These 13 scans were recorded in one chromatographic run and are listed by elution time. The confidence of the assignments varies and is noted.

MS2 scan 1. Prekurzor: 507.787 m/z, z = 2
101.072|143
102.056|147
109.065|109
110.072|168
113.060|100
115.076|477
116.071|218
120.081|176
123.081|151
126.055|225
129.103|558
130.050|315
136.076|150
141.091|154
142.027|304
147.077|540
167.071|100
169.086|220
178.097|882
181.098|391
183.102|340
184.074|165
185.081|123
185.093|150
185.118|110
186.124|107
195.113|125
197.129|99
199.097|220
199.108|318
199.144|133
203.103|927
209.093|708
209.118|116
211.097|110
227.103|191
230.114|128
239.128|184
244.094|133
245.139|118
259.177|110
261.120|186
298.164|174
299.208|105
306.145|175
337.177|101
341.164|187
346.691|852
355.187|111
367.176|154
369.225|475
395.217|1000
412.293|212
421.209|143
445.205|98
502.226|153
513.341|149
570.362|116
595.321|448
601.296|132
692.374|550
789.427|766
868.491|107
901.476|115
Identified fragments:
147.077,y(1)+ +Q
261.120,y(2)+ +N
445.205,y(4)+ +PS
502.226,y(5)+ +G
901.476,y(9)+
299.208,b(3)+ +LGK
412.293,b(4)+ +L
513.341,b(5)+ +T
570.362,b(6)+ +G
868.491,b(9)+ +PSN
130.050,y(1)-NH3+
244.094,y(2)-NH3+
101.072,immonium Q
Putative IDs:
- LGKLTGPSNQ [90%]
PTMs: none

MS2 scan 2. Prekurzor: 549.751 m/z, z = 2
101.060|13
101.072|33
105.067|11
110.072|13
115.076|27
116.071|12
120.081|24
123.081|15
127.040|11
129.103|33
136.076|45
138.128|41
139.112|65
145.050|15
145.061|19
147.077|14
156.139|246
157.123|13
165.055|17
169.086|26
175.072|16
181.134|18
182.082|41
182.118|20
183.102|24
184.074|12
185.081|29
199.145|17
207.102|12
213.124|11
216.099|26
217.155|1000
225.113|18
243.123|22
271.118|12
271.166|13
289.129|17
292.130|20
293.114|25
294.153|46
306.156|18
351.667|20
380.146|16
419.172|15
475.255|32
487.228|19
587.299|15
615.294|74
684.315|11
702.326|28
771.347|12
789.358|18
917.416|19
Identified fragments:
182.082,y(1)+ +Y
419.172,b(3)+ +M[Oxidation]RD
615.294,b(5)+ +PV
702.326,b(6)+ +S
351.667,b(6)++
789.358,b(7)+ +S
917.416,b(8)+ +Q
292.130,y(2)-H2O+
293.114,y(2)-NH3+
380.146,y(3)-NH3+
684.315,b(6)-H2O+
771.347,b(7)-H2O+
587.299,a(5)+
101.072,immonium Q
136.076,immonium Y
Putative IDs:
- M[Oxidation]RDPVSSQY [90%]
PTMs: oxidation on M1

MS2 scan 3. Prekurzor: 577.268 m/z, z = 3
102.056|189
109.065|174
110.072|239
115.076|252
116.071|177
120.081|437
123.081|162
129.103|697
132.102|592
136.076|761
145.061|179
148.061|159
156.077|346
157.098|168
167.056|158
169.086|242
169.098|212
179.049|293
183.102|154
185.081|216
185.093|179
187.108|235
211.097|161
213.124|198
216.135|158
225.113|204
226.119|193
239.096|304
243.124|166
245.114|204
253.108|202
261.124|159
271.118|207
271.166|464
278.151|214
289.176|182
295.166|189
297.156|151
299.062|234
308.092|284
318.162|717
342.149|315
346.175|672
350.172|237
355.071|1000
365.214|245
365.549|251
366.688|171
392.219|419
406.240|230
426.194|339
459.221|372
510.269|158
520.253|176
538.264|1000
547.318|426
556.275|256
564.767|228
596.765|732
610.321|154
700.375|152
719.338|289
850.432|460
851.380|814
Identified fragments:
156.077,y(1)+ +H
851.380,y(8)+
426.194,y(8)++
596.765,y(11)++ +PPM[Oxidation]
185.093,b(2)+ +PS
538.264,b(7)+
564.767,y(11)-CH4SO++
520.253,b(7)-H2O+
157.098,a(2)+
510.269,a(7)+
226.119,int GPA
297.156,int PAGA
342.149,int PPM[Oxidation]
110.072,immonium H
136.076,immonium Y
Putative IDs:
- PSGPAGAPPM[Oxidation]PGGPHSYH [60%]

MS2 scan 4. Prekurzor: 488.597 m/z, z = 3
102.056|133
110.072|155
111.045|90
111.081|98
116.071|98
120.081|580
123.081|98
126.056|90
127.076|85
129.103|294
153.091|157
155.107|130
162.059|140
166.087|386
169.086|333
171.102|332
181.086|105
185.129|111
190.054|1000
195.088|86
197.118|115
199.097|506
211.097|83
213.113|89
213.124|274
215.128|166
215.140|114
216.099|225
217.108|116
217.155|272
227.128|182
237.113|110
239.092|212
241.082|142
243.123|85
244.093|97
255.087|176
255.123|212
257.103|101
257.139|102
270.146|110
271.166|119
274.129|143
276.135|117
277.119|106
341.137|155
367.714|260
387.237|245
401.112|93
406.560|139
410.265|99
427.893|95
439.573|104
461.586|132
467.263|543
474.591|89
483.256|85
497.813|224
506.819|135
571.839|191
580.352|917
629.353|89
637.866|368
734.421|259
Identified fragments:
166.087,y(1)+ +F
410.265,y(6)++
580.352,y(9)++ +PKD
387.237,y(9)+++
637.866,y(10)++ +D
190.054,b(1)+ +[Acetyl]-M[Oxidation]
276.135,y(2)-H2O+
277.119,y(2)-NH3+
571.839,y(9)-NH3++
629.353,y(10)-NH3++
241.082,b(2)-CH4SO+
257.103,b(4)-NH3++
162.059,a(1)+
467.263,precursor-CH4SO+++
120.081,immonium F
Putative IDs:
- [Acetyl]-M[Oxidation]DPKDRKKIQF [90%]
PTMs: acetylation on the N-terminus and oxidation on M1

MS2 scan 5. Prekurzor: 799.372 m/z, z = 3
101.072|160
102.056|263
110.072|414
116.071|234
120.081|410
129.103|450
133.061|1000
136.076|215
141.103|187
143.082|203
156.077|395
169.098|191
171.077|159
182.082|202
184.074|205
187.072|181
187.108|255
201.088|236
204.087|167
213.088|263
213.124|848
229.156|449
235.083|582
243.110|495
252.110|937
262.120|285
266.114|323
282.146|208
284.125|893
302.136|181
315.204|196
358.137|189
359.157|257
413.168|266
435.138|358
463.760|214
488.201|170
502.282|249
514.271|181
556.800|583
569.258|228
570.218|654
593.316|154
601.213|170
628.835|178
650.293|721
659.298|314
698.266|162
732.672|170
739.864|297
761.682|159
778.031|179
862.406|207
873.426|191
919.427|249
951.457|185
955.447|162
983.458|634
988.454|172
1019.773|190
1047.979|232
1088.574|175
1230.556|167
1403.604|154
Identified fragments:
156.077,y(1)+ +H
243.110,y(2)+ +S
358.137,y(3)+ +D
739.864,y(12)++
862.406,y(14)++ +NM
919.427,y(15)++ +N
983.458,y(17)++ +GA
1047.979,y(18)++ +E
732.672,y(19)+++ +T
761.682,y(20)+++ +S
201.088,b(2)+ +[Acetyl]-AS
302.136,b(3)+ +T
488.201,b(5)+ +EG
951.457,b(17)++
284.125,b(3)-H2O+
413.168,b(4)-H2O+
778.031,precursor-CH4SO+++
359.157,int TEGA
101.072,immonium Q
102.056,immonium E
110.072,immonium H
Putative IDs:
- [Acetyl]-ASTEGANNMPKQVEVRM[Oxidation]HDSH [85%]
PTMs: acetylation on the N-terminus and oxidation on M17

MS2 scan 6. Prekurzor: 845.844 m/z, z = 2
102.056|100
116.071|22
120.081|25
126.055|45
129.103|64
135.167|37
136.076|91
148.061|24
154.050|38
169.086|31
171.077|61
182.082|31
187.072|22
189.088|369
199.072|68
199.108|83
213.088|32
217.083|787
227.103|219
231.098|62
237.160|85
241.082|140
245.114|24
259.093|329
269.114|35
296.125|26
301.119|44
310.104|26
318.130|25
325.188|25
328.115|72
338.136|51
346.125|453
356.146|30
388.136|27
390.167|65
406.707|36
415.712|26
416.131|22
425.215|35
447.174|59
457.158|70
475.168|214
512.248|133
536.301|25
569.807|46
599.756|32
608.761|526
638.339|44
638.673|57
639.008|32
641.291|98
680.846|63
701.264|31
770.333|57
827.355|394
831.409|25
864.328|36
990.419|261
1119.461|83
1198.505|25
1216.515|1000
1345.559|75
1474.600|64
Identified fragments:
182.082,y(1)+ +Y
269.114,y(2)+ +S
425.215,y(3)+ +R
512.248,y(4)+ +S
641.291,y(5)+ +E
770.333,y(6)+ +E
827.355,y(7)+ +G
990.419,y(8)+ +Y
1119.461,y(9)+ +E
1216.515,y(10)+ +P
608.761,y(10)++
1345.559,y(11)+ +E
1474.600,y(12)+ +E
217.083,b(2)+ +SE
346.125,b(3)+ +E
475.168,b(4)+ +E
701.264,b(6)+ +PE
864.328,b(7)+ +Y
1198.505,y(10)-H2O+
599.756,y(10)-H2O++
199.072,b(2)-H2O+
328.115,b(3)-H2O+
457.158,b(4)-H2O+
189.088,a(2)+
318.130,a(3)+
447.174,a(4)+
187.072,int GE
199.108,int EP-CO
227.103,int EP
231.098,int EE-CO
241.082,int EE-H2O
259.093,int EE
338.136,int EEP-H2O
356.146,int EEP
388.136,int EEE
390.167,int PEY
102.056,immonium E
136.076,immonium Y
Putative IDs:
- SEEEPEYGEESRSY [99%]
PTMs: none

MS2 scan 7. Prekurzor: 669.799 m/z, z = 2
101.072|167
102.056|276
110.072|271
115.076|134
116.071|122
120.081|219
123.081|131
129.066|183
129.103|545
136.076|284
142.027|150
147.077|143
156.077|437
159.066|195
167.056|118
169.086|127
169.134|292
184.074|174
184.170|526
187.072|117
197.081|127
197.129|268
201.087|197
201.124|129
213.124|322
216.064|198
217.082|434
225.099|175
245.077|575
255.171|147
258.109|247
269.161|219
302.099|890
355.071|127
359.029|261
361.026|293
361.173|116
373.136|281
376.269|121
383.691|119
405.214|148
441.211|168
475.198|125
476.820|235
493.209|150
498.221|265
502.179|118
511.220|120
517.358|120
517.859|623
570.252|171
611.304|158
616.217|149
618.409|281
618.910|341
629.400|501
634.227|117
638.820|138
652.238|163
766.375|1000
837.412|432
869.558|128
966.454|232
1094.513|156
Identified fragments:
156.077,y(1)+ +H
269.161,y(2)+ +I
441.211,y(4)+ +GD
570.252,y(5)+ +E
766.375,y(7)+ +PV
383.691,y(7)++
837.412,y(8)+ +A
966.454,y(9)+ +E
1094.513,y(11)+ +GA
245.077,b(2)+ +DE
302.099,b(3)+ +G
373.136,b(4)+ +A
502.179,b(5)+ +E
217.082,a(2)+
258.109,int EGA
498.221,int PVEGD
611.304,int PVEGDI
102.056,immonium E
110.072,immonium H
Putative IDs:
- DEGAEAPVEGDIH [99%]
PTMs: none

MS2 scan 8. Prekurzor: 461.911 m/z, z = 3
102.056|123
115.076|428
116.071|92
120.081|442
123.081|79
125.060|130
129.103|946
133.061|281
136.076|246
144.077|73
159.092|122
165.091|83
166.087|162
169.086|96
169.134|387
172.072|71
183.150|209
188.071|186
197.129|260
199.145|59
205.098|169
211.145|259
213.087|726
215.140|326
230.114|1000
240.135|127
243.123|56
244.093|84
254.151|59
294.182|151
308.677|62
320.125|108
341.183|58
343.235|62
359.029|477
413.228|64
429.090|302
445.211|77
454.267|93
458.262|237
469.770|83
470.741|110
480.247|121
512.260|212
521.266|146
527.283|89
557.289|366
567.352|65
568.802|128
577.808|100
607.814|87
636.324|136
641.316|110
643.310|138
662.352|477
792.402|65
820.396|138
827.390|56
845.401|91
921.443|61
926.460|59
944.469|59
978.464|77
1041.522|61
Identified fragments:
133.061,y(1)+ +N
230.114,y(2)+ +P
211.145,b(2)+ +IP
454.267,b(5)+ +VGS
567.352,b(6)+ +L
469.770,b(9)++ +KNE
527.283,b(10)++ +D
577.808,b(11)++ +T
213.087,y(2)-NH3+
568.802,b(11)-H2O++
183.150,a(2)+
254.151,int PVG
341.183,int PVGS
102.056,immonium E
Putative IDs:
- IPVGSLKNEDTPN [99%]
PTMs: none

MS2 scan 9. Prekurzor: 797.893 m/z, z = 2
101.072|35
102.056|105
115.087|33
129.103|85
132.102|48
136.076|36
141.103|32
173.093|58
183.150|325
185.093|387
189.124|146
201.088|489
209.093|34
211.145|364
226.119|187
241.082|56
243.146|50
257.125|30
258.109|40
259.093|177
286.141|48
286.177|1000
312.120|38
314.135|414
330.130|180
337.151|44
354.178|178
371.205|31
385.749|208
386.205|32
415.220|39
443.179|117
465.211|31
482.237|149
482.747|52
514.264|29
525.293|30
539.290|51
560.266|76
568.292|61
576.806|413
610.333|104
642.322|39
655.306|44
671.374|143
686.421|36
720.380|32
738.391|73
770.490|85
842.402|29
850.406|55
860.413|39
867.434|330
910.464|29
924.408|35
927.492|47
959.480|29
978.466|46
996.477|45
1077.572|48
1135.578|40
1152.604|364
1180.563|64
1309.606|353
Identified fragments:
189.124,y(2)+ +LG
286.177,y(3)+ +P
415.220,y(4)+ +E
671.374,y(6)+ +KQ
927.492,y(8)+ +QQ
1152.604,y(10)+ +PQ
576.806,y(10)++
185.093,b(2)+ +[Acetyl]-AA
314.135,b(3)+ +E
443.179,b(4)+ +E
924.408,b(8)+
1180.563,b(10)+ +KQ
1309.606,b(11)+ +E
655.306,b(11)++
910.464,y(8)-NH3+
1135.578,y(10)-NH3+
568.292,y(10)-NH3++
286.141,a(3)+
173.093,int AE-CO
183.150,int PL-CO
201.088,int AE
211.145,int PL
226.119,int PQ
241.082,int EE-H2O
257.125,int QQ
258.109,int QE
259.093,int EE
312.120,int AEE-H2O
330.130,int AEE
354.178,int PQQ
386.205,int KQE
482.237,int PQQQ
514.264,int QKQE
610.333,int PQQQK
738.391,int PQQQKQ
101.072,immonium Q
102.056,immonium E
Putative IDs:
- [Acetyl]-AAEEPQQQKQEPLG [99%]
PTMs: acetylation on the N-terminus

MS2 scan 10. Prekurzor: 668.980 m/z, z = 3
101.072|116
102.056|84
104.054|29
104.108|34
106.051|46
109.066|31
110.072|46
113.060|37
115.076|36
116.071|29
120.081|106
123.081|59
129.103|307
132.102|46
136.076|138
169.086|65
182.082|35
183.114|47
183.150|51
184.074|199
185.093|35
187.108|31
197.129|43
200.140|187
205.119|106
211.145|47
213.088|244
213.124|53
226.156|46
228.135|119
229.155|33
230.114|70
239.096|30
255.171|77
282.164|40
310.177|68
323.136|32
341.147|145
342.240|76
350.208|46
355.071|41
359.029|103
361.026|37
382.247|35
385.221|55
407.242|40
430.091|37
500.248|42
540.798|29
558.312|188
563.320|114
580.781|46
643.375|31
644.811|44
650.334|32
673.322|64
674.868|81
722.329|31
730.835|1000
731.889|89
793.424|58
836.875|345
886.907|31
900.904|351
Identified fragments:
106.051,y(1)+ +S
205.119,y(2)+ +V
385.221,b(3)+ +RLD
500.248,b(4)+ +D
580.781,b(9)++
644.811,b(11)++ +GA
673.322,b(12)++ +G
730.835,b(13)++ +D
836.875,b(15)++ +PD
900.904,b(16)++ +Q
187.108,y(2)-H2O+
722.329,b(13)-NH3++
341.147,int PDQ
101.072,immonium Q
102.056,immonium E
104.054,immonium M
120.081,immonium F
Putative IDs:
- RLDDRMPFEGAGDPDQVS [99%]
PTMs: none

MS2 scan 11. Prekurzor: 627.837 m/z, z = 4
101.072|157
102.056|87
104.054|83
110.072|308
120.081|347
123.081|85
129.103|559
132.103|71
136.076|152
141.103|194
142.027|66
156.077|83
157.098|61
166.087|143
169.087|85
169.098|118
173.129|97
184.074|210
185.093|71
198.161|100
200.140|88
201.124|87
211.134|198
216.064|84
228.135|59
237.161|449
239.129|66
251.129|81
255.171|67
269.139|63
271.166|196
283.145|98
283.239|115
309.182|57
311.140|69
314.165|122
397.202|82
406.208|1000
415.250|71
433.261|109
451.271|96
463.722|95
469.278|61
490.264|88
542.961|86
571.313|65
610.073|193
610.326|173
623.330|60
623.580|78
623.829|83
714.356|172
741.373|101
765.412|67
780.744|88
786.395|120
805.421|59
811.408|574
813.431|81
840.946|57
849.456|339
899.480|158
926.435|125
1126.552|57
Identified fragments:
490.264,y(4)+
314.165,y(5)++ +H
714.356,y(6)+ +S
811.408,y(7)+ +P
406.208,y(7)++
926.435,y(8)+ +D
463.722,y(8)++
1126.552,y(10)+ +SL
741.373,y(13)++ +NLQ
805.421,y(14)++ +K
780.744,y(21)+++
610.073,y(22)++++ +P
169.098,b(2)+ +AP
786.395,b(8)+
899.480,b(9)+ +L
571.313,b(11)++ +KN
849.456,b(16)++
397.202,y(7)-H2O++
840.946,b(16)-NH3++
141.103,a(2)+
228.135,a(3)+
623.330,precursor-H2O++++
623.580,precursor-NH3++++
157.098,int PS-CO
173.129,int SL-CO
185.093,int PS
201.124,int SL
101.072,immonium Q
104.054,immonium M
110.072,immonium H
610.326,y(22)++++ iso1
623.829,precursor-NH3++++ iso1
Putative IDs:
- APSGRMSVLKNLQSLDPSHRISD [99%]
PTMs: none

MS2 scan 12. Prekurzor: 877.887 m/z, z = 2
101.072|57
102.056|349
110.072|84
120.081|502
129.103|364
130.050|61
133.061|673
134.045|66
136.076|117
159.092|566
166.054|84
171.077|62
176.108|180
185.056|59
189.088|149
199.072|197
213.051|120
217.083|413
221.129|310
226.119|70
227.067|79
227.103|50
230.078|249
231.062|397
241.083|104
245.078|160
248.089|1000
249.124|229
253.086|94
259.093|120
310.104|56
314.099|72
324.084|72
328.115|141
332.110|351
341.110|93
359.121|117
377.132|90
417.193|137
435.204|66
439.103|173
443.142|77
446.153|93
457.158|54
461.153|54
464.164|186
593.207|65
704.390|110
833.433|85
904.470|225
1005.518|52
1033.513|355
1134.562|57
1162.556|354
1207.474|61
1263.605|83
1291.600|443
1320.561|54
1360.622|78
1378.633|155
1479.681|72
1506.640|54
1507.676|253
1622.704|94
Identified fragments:
133.061,y(1)+ +N
248.089,y(2)+ +D
377.132,y(3)+ +E
464.164,y(4)+ +S
593.207,y(5)+ +E
1207.474,y(10)+
1320.561,y(11)+ +L
1506.640,y(12)+ +W
249.124,b(2)+ +FT
435.204,b(3)+ +W
704.390,b(5)+ +LR
833.433,b(6)+ +E
904.470,b(7)+ +A
1033.513,b(8)+ +E
1162.556,b(9)+ +E
1291.600,b(10)+ +E
1378.633,b(11)+ +S
1507.676,b(12)+ +E
1622.704,b(13)+ +D
230.078,y(2)-H2O+
231.062,y(2)-NH3+
359.121,y(3)-H2O+
446.153,y(4)-H2O+
417.193,b(3)-H2O+
1360.622,b(11)-H2O+
221.129,a(2)+
1005.518,a(8)+
1134.562,a(9)+
1263.605,a(10)+
1479.681,a(12)+
189.088,int ES-CO
199.072,int ES-H2O
217.083,int ES
227.067,int ED-H2O
241.083,int EE-H2O
245.078,int ED
259.093,int EE
314.099,int SED-H2O
332.110,int SED
461.153,int ESED
102.056,immonium E
120.081,immonium F
159.092,immonium W
Putative IDs:
- FTWLREAEEESEDN [99%]
PTMs: none

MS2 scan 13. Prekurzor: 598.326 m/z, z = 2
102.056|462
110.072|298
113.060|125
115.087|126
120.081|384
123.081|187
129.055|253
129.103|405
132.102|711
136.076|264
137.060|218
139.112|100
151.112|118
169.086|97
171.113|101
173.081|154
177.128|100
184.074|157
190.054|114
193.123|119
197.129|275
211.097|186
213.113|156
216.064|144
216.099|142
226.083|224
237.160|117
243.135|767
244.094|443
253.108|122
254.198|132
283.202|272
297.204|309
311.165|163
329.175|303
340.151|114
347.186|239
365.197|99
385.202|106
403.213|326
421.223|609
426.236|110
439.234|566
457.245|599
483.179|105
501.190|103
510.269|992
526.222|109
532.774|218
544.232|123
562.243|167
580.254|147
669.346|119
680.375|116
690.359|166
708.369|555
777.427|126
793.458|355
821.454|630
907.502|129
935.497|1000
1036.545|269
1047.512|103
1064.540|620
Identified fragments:
132.102,y(1)+ +L
510.269,b(4)+
708.369,b(6)+ +PT
821.454,b(7)+ +L
935.497,b(8)+ +N
1064.540,b(9)+ +E
532.774,b(9)++
243.135,y(2)-H2O+
669.346,y(6)-NH3+
690.359,b(6)-H2O+
1047.512,b(9)-NH3+
680.375,a(6)+
793.458,a(7)+
907.502,a(8)+
1036.545,a(9)+
426.236,int PTLN
102.056,immonium E
Putative IDs:
- [Gln->pyro-Glu]-QELRPTLNEL [99%]
PTMs: cyclisation to pyroglutamate on the N-terminus

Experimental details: Biological source: Mus musculus. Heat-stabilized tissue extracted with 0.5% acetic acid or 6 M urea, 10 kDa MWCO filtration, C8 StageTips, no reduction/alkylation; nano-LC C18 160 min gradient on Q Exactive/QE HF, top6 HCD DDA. Conditions of this sample: material: brain; strain: C57BL/KS; genotype: Lepr db/+; health: lean control; time: age 15 weeks. No protease was used to prepare these peptides. The spectra were recorded with HCD fragmentation.